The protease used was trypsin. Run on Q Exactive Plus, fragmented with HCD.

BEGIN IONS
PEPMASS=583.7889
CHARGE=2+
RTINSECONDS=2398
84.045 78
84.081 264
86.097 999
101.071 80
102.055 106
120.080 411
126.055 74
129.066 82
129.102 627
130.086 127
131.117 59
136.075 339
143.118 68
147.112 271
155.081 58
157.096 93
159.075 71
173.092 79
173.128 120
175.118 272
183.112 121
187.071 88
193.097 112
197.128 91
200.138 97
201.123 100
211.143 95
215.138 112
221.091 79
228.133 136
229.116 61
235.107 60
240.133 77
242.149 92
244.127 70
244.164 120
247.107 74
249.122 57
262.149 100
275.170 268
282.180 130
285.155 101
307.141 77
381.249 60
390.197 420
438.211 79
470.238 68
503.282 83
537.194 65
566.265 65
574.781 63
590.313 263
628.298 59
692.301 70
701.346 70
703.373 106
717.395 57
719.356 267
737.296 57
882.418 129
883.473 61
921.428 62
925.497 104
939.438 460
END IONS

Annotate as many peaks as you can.
* 147.11 = y1
* 275.17 = y3
* 390.20 = y4
* 503.28 = y5
* 590.31 = y6
* 719.36 = y7
* 882.42 = y8
* 939.44 = y9
* 129.07 = b2
* 228.13 = b3
* 285.16 = b4
* 129.10 = y1-H2O
* 130.09 = y1-NH3
* 201.12 = y2-NH3
* 701.35 = y7-H2O
* 921.43 = y9-H2O
* 101.07 = a2
* 200.14 = a3
* 574.78 = precursor-H2O^2+
* 157.10 = int(GV)
* 193.10 = int(GY-CO)
* 221.09 = int(GY)
* 229.12 = int(ID)
* 84.08 = immonium K-NH3
* 86.10 = immonium L/I
* 136.08 = immonium Y

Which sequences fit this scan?
AGVGYQ(deam)SIDGAK (99%)

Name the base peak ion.
The signal at m/z 86.097 is annotated immonium L/I: the immonium ion of leucine or isoleucine.